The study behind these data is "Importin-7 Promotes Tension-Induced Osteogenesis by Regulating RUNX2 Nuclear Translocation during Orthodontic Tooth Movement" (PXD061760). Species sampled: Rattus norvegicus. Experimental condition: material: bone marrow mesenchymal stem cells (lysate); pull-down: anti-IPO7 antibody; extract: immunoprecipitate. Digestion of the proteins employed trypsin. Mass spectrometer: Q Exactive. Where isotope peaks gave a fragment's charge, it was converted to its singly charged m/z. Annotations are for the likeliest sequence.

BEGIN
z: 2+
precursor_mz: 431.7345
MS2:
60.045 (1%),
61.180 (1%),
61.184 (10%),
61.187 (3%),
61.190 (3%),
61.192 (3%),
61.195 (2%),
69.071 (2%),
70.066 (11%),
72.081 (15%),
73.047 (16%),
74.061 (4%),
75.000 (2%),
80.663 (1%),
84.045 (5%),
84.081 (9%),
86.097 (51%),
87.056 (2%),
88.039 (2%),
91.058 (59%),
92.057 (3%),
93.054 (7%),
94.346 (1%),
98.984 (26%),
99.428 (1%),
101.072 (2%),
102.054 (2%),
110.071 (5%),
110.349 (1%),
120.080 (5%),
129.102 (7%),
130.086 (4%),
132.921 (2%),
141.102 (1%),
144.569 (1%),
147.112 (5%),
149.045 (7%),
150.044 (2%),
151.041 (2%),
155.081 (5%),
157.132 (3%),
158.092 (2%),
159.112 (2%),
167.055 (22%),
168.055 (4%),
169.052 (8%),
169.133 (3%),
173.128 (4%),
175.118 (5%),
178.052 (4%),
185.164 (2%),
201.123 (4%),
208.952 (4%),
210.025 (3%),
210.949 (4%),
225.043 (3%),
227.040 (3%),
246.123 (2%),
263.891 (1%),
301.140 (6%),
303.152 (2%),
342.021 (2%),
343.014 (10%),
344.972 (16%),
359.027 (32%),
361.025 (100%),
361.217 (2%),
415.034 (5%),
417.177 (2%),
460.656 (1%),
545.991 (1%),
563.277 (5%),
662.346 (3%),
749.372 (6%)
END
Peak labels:
| m/z | ion |
|---|---|
| 60.045 | imm. S |
| 72.081 | imm. V |
| 86.097 | imm. L/I |
| 88.039 | imm. D |
| 158.092 | y1-NH3+ |
| 173.128 | a2+ |
| 175.118 | y1+ |
| 201.123 | b2+ |
| 361.217 | y3+ |
| 563.277 | y5+ |
| 662.346 | y6+ |
| 749.372 | y7+ |
First choice: ISVSDSVR
Assignment confidence: probable, 95%
Runners-up: none
Mods: none
Molecular formula: C35H63N11O14
Theoretical neutral mass: 861.4556 Da
Bonds covered: 5 of 7
Order not fixed by the main ion series: S4-D5, S6-V7